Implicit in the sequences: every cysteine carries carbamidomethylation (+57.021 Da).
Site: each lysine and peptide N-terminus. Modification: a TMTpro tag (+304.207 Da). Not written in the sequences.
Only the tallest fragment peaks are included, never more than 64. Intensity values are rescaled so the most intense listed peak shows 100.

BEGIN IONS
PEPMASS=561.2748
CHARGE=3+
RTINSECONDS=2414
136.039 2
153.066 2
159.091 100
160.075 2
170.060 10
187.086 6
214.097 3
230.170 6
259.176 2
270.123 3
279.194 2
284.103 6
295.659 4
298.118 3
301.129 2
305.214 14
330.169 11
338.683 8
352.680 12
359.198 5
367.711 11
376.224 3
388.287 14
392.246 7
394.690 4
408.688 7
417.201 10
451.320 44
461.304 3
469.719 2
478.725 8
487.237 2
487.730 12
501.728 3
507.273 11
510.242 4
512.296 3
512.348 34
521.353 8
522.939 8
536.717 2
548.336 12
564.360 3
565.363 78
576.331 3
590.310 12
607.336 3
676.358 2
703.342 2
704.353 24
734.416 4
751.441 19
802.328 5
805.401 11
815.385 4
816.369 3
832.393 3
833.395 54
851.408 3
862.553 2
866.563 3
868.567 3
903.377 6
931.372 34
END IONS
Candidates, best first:
* SDT[Phospho]NEWNK [very strong]
Modified residues: phosphorylation on T3 | Theoretical neutral mass: 1680.8006 Da | Error: +1.2 ppm | Matched intensity: 63% | Cleavages seen: 6 of 7 | Source protein: Ankycorbin (RAI14, Q9P0K7) | Species: Homo sapiens | Order not shown by the fragments: T3-N4
What each peak is:
159.091 immonium W
301.129 internal WN
305.214 cleaved tag
367.711 y3-NH3++
376.224 y3++
392.246 b1
451.320 y1
507.273 b2
548.336 y2-NH3
565.363 y2
590.310 b3-H3PO4
704.353 b4-H3PO4
734.416 y3-NH3
751.441 y3
802.328 b4
833.395 b5-H3PO4
903.377 a5
931.372 b5

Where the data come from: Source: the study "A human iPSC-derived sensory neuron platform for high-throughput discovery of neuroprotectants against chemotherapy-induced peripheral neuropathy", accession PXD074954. Sample species: Homo sapiens. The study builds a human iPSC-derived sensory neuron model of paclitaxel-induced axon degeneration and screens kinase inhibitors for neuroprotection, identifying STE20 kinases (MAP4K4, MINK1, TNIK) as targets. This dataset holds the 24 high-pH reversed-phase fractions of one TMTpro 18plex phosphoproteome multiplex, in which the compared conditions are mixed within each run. Conditions of this sample: run type: fraction series; extract: Fe-NTA phosphopeptide enrichment; fraction: 14. enzyme=trypsin. MS/MS on Orbitrap Ascend, fragmentation by HCD.